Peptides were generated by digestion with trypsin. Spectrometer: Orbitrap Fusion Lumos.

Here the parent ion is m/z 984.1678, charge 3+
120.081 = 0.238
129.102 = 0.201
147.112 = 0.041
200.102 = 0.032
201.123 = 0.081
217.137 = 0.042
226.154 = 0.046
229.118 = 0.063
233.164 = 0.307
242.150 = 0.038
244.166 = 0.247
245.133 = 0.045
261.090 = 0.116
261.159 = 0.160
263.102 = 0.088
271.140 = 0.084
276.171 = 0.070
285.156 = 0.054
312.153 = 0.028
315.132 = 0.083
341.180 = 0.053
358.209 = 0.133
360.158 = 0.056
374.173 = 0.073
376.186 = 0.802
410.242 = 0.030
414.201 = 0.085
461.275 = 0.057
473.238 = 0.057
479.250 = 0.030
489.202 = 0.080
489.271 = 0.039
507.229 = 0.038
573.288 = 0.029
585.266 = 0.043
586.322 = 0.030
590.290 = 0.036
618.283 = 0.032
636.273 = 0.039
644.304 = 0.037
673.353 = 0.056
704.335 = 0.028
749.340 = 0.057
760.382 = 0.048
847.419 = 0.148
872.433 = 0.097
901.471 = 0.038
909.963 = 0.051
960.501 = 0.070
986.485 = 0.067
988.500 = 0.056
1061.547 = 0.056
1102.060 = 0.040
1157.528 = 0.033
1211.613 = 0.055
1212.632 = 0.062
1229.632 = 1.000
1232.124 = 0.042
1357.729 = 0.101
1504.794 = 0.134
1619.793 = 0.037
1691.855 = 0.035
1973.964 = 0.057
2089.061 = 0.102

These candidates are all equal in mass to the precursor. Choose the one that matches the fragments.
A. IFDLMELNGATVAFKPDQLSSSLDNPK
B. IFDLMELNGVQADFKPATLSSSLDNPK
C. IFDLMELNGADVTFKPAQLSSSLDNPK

Candidate B. Matched ions (b and y): 14 for A, 19 for B and 14 for C.

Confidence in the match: 0.99
Interpreted peaks:
m/z 120.08: imm(F)
m/z 129.10: y1-H2O+
m/z 147.11: y1+
m/z 200.10: int QA
m/z 201.12: int LS
m/z 217.14: int LM-CO
m/z 226.15: y2-H2O+
m/z 229.12: int DL
m/z 233.16: a2+
m/z 244.17: y2+
m/z 245.13: int LM
m/z 261.09: int ME
m/z 261.16: b2+
m/z 263.10: int FD
m/z 271.14: int NGV
m/z 276.17: int FK
m/z 285.16: y5-NH3++
m/z 315.13: int QAD
m/z 341.18: y3-NH3+
m/z 358.21: y3+
m/z 360.16: int DLM
m/z 374.17: int LME
m/z 376.19: b3+
m/z 414.20: int ELNG
m/z 461.28: a4+
m/z 473.24: y4+
m/z 489.20: int DLME
m/z 489.27: b4+
m/z 507.23: int FDLM
m/z 586.32: y5+
m/z 673.35: y6+
m/z 749.34: b6+
m/z 760.38: y7+
m/z 847.42: y8+
m/z 909.96: b16++
m/z 960.50: y9+
m/z 1061.55: y10+
m/z 1211.61: y12-H2O+
m/z 1212.63: y12-NH3+
m/z 1229.63: y12+
m/z 1357.73: y13+
m/z 1504.79: y14+
m/z 1973.96: b18-NH3+
m/z 2089.06: y20+